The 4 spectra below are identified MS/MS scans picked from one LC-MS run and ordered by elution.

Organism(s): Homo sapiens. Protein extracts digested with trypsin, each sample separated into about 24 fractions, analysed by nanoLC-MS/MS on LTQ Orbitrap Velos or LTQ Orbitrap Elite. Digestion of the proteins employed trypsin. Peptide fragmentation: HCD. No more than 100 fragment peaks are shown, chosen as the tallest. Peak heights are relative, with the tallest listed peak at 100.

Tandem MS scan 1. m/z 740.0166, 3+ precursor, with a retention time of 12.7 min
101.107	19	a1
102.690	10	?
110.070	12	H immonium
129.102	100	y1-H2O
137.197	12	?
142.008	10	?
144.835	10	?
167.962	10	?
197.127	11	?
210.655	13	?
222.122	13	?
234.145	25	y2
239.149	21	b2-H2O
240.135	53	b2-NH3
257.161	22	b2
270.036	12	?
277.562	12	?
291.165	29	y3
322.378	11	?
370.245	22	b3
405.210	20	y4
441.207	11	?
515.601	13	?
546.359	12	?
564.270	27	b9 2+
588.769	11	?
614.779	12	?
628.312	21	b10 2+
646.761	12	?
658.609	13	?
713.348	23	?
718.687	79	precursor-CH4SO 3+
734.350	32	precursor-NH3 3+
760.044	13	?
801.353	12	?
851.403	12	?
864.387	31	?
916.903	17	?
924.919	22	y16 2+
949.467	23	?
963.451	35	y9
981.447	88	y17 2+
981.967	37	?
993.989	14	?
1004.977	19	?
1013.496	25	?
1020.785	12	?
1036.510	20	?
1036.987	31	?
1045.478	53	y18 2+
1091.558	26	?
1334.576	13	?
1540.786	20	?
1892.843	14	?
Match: KQIQESEHM[+15.9949]KVENSENGSK - strong, 90%
Calculated mass: 2217.0332 Da; From protein: Myosin light chain kinase, smooth muscle (MYLK, Q15746); Protein positions: 1276-1294; Species: Homo sapiens

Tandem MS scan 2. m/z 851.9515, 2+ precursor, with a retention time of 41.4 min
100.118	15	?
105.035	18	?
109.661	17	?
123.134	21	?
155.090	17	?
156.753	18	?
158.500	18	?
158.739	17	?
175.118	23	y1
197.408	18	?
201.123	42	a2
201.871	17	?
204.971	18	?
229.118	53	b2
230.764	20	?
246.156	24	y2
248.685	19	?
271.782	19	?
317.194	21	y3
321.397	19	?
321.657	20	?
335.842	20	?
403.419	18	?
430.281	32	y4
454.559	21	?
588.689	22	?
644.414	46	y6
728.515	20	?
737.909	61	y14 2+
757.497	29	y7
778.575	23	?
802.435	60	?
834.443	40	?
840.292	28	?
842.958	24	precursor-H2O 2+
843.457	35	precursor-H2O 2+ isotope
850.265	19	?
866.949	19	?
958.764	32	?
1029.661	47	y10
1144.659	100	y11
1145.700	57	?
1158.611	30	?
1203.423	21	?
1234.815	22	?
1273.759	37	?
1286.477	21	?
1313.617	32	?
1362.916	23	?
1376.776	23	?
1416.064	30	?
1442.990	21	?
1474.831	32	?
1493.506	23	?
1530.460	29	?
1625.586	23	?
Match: VENSEN[+0.9840]GSKLTILAAR - very strong, 99%
Calculated mass: 1701.8897 Da; From protein: Myosin light chain kinase, smooth muscle (MYLK, Q15746); Protein positions: 1286-1301; Species: Homo sapiens

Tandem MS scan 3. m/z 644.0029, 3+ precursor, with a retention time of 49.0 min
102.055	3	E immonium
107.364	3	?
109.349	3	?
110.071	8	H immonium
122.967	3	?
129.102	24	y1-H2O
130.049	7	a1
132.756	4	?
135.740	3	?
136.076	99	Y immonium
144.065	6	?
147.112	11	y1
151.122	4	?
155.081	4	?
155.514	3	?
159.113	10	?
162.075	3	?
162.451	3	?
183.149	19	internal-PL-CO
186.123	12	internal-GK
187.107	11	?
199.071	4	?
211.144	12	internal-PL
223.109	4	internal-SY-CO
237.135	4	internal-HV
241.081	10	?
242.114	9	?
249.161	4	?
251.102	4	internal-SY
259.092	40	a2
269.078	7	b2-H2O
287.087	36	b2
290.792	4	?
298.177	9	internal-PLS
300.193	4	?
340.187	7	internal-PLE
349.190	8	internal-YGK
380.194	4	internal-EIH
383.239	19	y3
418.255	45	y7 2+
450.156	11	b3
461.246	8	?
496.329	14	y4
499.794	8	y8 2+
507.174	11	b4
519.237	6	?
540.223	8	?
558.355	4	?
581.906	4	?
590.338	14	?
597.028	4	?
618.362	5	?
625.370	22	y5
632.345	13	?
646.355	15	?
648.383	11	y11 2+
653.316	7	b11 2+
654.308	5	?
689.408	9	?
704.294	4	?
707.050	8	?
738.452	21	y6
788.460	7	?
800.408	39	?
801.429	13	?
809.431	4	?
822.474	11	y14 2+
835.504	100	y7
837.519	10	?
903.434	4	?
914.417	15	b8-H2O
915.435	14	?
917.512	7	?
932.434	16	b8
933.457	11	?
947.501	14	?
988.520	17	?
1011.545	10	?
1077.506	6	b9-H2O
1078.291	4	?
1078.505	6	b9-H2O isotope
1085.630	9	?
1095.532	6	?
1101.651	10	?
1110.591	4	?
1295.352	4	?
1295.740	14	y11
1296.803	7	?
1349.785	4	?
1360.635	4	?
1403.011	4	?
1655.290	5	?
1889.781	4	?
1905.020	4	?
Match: [+42.0106]-DEYGKPLSYPLEIHVK - very strong, 99%
Calculated mass: 1928.9884 Da; From protein: Cadherin-17 (CDH17, Q12864); Protein positions: 314-329; Species: Homo sapiens

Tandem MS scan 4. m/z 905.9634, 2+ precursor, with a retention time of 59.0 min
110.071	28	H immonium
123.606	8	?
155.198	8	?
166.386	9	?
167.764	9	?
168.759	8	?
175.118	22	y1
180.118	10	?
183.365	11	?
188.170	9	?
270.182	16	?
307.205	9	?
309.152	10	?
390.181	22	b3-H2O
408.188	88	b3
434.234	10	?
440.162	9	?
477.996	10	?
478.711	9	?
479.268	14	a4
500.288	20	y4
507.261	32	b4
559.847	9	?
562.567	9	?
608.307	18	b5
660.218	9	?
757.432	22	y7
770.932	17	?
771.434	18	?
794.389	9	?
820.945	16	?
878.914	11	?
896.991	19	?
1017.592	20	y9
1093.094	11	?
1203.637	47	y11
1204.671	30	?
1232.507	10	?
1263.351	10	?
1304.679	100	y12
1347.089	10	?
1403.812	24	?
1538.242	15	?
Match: [+42.0106]-IDHVTGEIFSVAPLDR - strong, 90%
Calculated mass: 1809.9261 Da; From protein: Cadherin-17 (CDH17, Q12864); Protein positions: 612-627; Species: Homo sapiens